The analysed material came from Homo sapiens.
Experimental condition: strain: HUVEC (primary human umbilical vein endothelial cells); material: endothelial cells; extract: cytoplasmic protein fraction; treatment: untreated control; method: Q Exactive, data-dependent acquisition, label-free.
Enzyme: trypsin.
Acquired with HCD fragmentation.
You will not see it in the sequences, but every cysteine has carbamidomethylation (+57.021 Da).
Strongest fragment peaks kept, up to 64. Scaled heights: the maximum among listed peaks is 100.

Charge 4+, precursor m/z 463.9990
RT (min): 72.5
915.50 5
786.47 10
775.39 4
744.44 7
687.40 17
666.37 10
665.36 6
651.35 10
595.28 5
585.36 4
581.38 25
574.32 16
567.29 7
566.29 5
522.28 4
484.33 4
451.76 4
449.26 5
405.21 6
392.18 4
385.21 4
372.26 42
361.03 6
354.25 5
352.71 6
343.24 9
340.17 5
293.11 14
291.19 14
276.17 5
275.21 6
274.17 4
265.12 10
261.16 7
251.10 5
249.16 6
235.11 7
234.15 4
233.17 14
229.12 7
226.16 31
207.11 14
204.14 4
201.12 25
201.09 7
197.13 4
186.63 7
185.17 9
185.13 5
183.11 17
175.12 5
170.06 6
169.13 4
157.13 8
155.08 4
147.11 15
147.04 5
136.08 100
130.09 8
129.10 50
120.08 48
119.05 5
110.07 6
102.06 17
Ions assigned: y1 = 147.11; y2 = 275.21; y3 = 372.26; y3++ = 186.63; y5 = 574.32; y6 = 687.40; y7 = 786.47; b2 = 276.17; b3 = 405.21; y1-H2O = 129.10; y1-NH3 = 130.09; y3-H2O = 354.25; y8-H2O++ = 449.26; internal YEV = 392.18; imm(E) = 102.06; imm(F) = 120.08; imm(Y) = 136.08
Putative IDs: {"FKEVAEAYEVLSDPKK": "very likely, 95%"}
Calculated mass: 1851.9618 Da
Error: +2.7 ppm
Share of listed intensity explained: 49%
Bonds covered: 8 of 15
Protein: DnaJ homolog subfamily B member 4 (DNAJB4, Q9UDY4)
Protein positions: 45-60
Taxon: Homo sapiens
Precursor neutral mass: 1851.967 Da